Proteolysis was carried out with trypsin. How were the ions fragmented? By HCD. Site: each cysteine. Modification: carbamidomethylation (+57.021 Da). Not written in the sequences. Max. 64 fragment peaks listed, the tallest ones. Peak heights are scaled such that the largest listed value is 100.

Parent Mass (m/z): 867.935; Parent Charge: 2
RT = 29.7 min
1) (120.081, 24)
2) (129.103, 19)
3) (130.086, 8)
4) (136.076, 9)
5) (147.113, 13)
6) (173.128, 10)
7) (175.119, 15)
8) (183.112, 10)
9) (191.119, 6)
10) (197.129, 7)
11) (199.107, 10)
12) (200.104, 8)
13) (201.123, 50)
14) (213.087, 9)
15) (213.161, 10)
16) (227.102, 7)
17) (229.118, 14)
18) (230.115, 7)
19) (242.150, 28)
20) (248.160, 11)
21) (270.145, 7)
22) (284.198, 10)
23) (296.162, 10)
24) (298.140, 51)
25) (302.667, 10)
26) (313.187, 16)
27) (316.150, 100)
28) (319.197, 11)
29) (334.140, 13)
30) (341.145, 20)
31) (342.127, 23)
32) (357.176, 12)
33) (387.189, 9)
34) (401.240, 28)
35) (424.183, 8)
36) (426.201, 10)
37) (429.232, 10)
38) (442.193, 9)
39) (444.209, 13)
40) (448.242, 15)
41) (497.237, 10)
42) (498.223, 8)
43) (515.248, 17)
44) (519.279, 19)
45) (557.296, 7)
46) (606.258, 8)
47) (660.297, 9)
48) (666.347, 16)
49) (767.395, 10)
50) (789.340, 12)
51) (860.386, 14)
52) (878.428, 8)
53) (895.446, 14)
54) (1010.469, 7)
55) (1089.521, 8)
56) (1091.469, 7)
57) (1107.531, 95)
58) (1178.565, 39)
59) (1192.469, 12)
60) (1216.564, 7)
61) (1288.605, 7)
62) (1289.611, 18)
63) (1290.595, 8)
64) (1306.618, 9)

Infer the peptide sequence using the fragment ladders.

The neutral mass is 1733.855 Da for the 2+ precursor at m/z 867.935.

For the y series, read from the C-terminus and start from water plus a proton (19.018):
y1 147.113: +128.095 = K
y2 248.160: +101.047 = T
y3 319.197: +71.037 = A
y4 448.242: +129.045 = E
y5 519.279: +71.037 = A
y6 666.347: +147.068 = F
y7 767.395: +101.048 = T
y8 895.446: +128.051 = Q
y9 1010.469: +115.023 = D
y10 1107.531: +97.062 = P
y11 1178.565: +71.034 = A
y12 1306.618: +128.053 = Q
MH+ - last y ion: 428.24 = a gap, not read here

From a start of one proton (1.007), the b ions read from the N-terminal end:
b2 201.123: +200.116 = possibly L/I + S, or T + V (order not shown)
b3 316.150: +115.027 = D
b4 429.232: +113.082 = L/I
b5 557.296: +128.064 = Q

Together the steps give <200.116>DLQAPDQTFAEATK, with each open stretch written as its mass. L stands for leucine or isoleucine, which have the same mass.

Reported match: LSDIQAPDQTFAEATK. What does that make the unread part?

- LS: calculated 200.116, observed 200.116
The whole peptide comes to 1733.847 Da, against 1733.855 measured.

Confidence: 99%
Peak labels: 120.081 -> imm(F), 129.103 -> y1-H2O+, 130.086 -> y1-NH3+, 147.113 -> y1+, 173.128 -> a2+, 183.112 -> b2-H2O+, 200.104 -> int. QA, 201.123 -> b2+, 213.087 -> int. PD, 229.118 -> int. DI, 230.115 -> int. QT, 242.150 -> int. IQ, 248.160 -> y2+, 298.140 -> b3-H2O+, 313.187 -> int. IQA, 316.150 -> b3+, 319.197 -> y3+, 341.145 -> int. PDQ, 357.176 -> int. DIQ, 401.240 -> a4+, 429.232 -> b4+, 442.193 -> int. PDQT, 444.209 -> int. SDIQ, 448.242 -> y4+, 497.237 -> y9-NH3++, 519.279 -> y5+, 557.296 -> b5+, 660.297 -> int. PDQTFA, 666.347 -> y6+, 767.395 -> y7+, 878.428 -> y8-NH3+, 895.446 -> y8+, 1010.469 -> y9+, 1089.521 -> y10-H2O+, 1107.531 -> y10+, 1178.565 -> y11+, 1216.564 -> b11+, 1288.605 -> y12-H2O+, 1289.611 -> y12-NH3+, 1306.618 -> y12+